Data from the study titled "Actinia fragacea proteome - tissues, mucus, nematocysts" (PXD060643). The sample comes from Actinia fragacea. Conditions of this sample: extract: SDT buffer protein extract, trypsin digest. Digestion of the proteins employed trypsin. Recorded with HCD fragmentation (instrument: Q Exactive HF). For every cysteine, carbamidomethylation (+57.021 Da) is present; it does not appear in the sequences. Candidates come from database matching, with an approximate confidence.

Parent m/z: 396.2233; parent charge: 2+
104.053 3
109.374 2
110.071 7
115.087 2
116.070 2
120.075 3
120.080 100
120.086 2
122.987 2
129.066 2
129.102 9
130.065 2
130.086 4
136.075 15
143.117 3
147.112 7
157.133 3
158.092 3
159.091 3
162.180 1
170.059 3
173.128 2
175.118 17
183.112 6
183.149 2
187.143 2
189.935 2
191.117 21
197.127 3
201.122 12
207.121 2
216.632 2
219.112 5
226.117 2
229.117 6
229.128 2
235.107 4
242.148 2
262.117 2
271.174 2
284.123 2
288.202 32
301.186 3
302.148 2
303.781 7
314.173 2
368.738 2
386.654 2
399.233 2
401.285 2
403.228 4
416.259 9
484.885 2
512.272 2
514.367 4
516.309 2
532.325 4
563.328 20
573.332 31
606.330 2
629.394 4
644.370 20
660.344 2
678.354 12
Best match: FAGLDLR 99%
Formula: C36H58N10O10
Calculated mass: 790.4337 Da
Backbone bonds with an ion: 6 of 6
From protein: Centrosome-associated protein CEP250-like (LOC116292767, A0A6P8HHX7)
Location: 180-186
Measured neutral mass: 790.432 Da
Specificity: one end was not made by the enzyme
Order not fixed by the main ion series: none
Assignments: 175.118: y(1) +R, 288.202: y(2) +L, 403.228: y(3) +D, 516.309: y(4) +L, 573.332: y(5) +G, 644.370: y(6) +A, 219.112: b(2) +FA, 158.092: y(1)-17, 271.174: y(2)-17, 314.173: y(6)-17^2, 191.117: a(2), 129.066: internal AG, 201.122: internal LD-28, 229.117: internal LD, 242.148: internal AGL, 120.080: imm F